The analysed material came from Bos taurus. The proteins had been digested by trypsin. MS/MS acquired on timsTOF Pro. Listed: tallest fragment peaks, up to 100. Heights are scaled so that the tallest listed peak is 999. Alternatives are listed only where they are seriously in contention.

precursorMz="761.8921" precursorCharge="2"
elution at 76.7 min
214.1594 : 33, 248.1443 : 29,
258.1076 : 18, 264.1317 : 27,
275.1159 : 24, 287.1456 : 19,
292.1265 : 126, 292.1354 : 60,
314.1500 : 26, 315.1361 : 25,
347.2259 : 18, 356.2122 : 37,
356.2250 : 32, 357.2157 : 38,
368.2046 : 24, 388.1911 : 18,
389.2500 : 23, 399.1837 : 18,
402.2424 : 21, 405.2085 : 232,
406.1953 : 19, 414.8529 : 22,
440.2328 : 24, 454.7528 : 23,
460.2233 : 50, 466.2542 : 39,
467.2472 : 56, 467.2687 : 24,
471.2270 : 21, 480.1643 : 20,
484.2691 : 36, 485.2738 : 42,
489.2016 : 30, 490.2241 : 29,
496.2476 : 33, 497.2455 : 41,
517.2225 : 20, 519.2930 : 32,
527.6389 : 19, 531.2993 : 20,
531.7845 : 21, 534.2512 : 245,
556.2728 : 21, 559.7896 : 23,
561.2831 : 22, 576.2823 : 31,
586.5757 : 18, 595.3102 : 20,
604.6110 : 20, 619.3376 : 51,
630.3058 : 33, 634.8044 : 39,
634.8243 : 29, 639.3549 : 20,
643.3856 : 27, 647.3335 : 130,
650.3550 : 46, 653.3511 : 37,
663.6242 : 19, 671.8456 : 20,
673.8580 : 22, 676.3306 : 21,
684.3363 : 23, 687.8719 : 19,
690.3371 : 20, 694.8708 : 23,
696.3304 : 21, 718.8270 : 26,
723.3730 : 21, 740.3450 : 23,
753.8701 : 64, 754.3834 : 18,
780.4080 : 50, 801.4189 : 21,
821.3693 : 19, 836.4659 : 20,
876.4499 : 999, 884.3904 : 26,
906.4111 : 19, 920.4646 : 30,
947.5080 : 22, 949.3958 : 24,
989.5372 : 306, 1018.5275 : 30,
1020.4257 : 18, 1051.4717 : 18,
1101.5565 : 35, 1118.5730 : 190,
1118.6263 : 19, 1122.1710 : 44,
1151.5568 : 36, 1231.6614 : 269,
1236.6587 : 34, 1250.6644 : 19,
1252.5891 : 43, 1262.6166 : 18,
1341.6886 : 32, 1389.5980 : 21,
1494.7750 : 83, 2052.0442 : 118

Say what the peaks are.
y3 at 389.2500; y5 at 650.3550; y7 at 876.4499; y8 at 989.5372; y9 at 1118.5730; y9^2+ at 559.7896; y10 at 1231.6614; b2 at 292.1265; b3 at 405.2085; b4 at 534.2512; b5 at 647.3335; y4-NH3 at 519.2930; y9-NH3 at 1101.5565; y11-NH3^2+ at 671.8456; b4-NH3 at 517.2225; b5-NH3 at 630.3058; a2 at 264.1317; a5 at 619.3376; int LEI at 356.2122; int QLEI at 484.2691

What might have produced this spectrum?
1. YQLEIPENFITR - near certain, 99%

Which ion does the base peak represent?
Assignment for m/z 876.4499: y7, i.e. the last 7 residues (PENFITR), charge 1+.

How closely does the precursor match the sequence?
theoretical_mz=761.8986; error=-8.6 ppm.